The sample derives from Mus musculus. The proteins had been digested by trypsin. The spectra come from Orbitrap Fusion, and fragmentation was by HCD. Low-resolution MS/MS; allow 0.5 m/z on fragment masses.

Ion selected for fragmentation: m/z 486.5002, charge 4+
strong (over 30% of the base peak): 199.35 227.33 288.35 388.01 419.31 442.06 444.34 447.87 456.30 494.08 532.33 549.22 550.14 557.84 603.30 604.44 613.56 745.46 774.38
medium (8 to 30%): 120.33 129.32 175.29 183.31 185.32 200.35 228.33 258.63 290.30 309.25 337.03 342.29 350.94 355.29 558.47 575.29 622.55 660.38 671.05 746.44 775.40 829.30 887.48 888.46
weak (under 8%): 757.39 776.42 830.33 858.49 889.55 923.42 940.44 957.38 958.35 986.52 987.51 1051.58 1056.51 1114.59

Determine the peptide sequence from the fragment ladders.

Neutral mass 1941.972 Da (precursor m/z 486.5002, 4+).

Start at 19.018 (water plus a proton) and follow the y series from the C-terminus:
y1 175.29: +156.27 = R
y2 290.30: +115.01 = D
y3 419.31: +129.01 = E
y4 532.33: +113.02 = L/I
y5 660.38: +128.05 = K/Q
y6 774.38: +114.00 = N
y7 887.48: +113.10 = L/I
y8 986.52: +99.04 = V
y9 1114.59: +128.07 = K/Q
The last y ion falls 828.39 short of MH+, which corresponds to an open gap

b fragments, read from the N-terminus, starting with one proton (1.007):
b 309.25: +308.24 = an open gap
b 456.30: +147.05 = F
b 603.30: +147.00 = F
b 829.30: +226.00 = possibly E + P, or L/I + L/I (order not shown)
b 957.38: +128.08 = K/Q
b 1056.51: +99.13 = V

From these steps alone: <gap 308.24>FF<gap 226.00>(K/Q)VLN(K/Q)LEDR. Leu and Ile weigh the same, so both are written L.

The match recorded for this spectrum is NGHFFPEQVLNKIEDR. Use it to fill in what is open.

The gap of 308.24 is NGH, calculated 308.123.
The gap of 226.00 is PE, calculated 226.095.
Peptide mass: 1941.970 Da (calculated).

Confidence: almost certain, 99%
Marked peaks: 603.30 = b5, 494.08 = y8^2+, 444.34 = y7^2+, 532.33 = y4, 388.01 = y6^2+, 447.87 = y11^3+, 456.30 = b4, 419.31 = y3, 774.38 = y6, 557.84 = y9^2+, 671.05 = y11^2+, 350.94 = b6^2+, 175.29 = y1, 660.38 = y5, 309.25 = b3, 887.48 = y7, 622.55 = y10^2+, 575.29 = a5, 290.30 = y2, 120.33 = immonium F, 829.30 = b7, 775.40 = y6 M+1, 888.46 = y7 M+1, 830.33 = b7 M+1, 957.38 = b8, 757.39 = y6-NH3, 986.52 = y8, 987.51 = y8 M+1, 940.44 = b8-NH3, 1114.59 = y9, 1056.51 = b9